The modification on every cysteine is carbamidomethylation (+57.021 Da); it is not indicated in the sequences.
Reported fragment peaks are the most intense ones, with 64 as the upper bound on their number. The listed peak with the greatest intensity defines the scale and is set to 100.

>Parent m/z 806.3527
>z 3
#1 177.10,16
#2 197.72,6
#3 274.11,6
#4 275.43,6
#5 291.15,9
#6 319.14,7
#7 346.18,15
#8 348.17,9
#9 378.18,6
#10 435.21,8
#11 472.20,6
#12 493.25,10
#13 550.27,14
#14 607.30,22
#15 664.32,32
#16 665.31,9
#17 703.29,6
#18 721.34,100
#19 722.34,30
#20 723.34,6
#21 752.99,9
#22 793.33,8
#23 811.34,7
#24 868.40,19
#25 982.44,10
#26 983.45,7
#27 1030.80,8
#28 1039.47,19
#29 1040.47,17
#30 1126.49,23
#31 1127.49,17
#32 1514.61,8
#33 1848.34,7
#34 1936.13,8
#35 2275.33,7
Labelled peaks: none
Suggested sequence: none found
Observed mass: 2416.036 Da

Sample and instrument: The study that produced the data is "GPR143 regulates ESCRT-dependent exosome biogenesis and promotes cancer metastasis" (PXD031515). Sample organism: Homo sapiens. Which instrument? Q Exactive. Expect fragment mass errors of up to 0.5 m/z.